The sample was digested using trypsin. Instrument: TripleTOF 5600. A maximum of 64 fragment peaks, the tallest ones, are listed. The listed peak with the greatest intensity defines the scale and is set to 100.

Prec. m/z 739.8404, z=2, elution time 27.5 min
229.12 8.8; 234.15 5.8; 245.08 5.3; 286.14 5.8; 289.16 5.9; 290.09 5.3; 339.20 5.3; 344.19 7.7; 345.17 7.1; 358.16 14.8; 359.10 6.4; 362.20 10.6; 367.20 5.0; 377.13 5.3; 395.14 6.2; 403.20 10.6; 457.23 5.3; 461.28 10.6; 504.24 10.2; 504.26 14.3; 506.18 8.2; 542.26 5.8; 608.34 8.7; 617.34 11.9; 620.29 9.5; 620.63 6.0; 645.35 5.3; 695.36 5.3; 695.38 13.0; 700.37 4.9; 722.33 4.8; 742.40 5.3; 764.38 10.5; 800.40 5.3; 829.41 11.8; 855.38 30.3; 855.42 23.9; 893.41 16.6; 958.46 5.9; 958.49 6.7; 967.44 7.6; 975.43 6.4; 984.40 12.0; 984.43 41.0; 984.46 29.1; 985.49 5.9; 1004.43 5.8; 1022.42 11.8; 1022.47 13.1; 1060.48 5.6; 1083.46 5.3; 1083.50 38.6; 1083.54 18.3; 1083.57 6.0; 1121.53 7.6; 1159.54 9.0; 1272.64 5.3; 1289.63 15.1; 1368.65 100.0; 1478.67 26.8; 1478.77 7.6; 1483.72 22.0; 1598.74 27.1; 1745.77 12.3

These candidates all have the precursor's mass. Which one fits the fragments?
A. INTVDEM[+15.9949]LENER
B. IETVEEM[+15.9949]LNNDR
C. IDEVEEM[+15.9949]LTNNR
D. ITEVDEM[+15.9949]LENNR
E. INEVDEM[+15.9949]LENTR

Best fit: C
Matched b and y ions stand at 0 for A, 0 for B, 12 for C, 2 for D and 0 for E.

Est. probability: 99%
Matched peaks:
  289.16 y2 +NR
  403.20 y3 +N
  504.26 y4 +T
  617.34 y5 +L
  764.38 y6 +M[+15.9949]
  893.41 y7 +E
  1022.47 y8 +E
  1121.53 y9 +V
  229.12 b2 +ID
  358.16 b3 +E
  457.23 b4 +V
  975.43 b8
  958.46 y8-CH4SO
  1004.43 y8-H2O